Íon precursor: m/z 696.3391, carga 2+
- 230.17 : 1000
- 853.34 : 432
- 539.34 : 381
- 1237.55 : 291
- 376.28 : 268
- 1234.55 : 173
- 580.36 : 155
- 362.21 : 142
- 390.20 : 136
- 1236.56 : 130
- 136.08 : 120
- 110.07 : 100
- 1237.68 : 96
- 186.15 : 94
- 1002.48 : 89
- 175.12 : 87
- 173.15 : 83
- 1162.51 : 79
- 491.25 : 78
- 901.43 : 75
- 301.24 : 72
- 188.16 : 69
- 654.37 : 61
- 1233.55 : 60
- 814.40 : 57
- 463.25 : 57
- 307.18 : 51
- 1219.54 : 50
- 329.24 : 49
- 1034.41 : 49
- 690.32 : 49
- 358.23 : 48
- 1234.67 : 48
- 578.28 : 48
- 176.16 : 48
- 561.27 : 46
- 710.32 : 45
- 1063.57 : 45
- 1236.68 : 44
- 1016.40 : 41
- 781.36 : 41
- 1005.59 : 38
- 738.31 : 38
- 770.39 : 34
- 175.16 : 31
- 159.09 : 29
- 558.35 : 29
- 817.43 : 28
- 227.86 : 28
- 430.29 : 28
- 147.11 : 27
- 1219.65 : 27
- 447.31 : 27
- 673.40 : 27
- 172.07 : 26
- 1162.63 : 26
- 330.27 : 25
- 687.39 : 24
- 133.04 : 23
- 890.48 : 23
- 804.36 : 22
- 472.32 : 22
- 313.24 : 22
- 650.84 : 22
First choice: [+229.1629]-C[+57.0215]TSC[+57.0215]DYK[+229.1629]
Probability correct: 99%
Theoretical neutral mass: 1390.6627 Da
Mass error: +0.7 ppm
Backbone bonds with an ion: 6 of 6
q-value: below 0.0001
Species: Drosophila melanogaster
Assignments:
| m/z | ion |
|---|---|
| 376.28 | y1 |
| 539.34 | y2 |
| 654.37 | y3 |
| 814.40 | y4 |
| 901.43 | y5 |
| 1002.48 | y6 |
| 390.20 | b1 |
| 491.25 | b2 |
| 578.28 | b3 |
| 738.31 | b4 |
| 853.34 | b5 |
| 1016.40 | b6 |
| 362.21 | a1 |
| 463.25 | a2 |
| 710.32 | a4 |
| 133.04 | imm(C(cam)) |
| 136.08 | imm(Y) |
| 230.17 | tag ion |

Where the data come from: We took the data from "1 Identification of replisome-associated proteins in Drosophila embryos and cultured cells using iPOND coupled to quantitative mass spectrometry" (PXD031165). Sample organism: Drosophila melanogaster. Recorded for this sample: extract: iPOND streptavidin pull-down of EdU-labelled nascent chromatin; multiplexed conditions: EdU pulse and thymidine chase replicates. Protease used: trypsin. The method of fragmentation was HCD.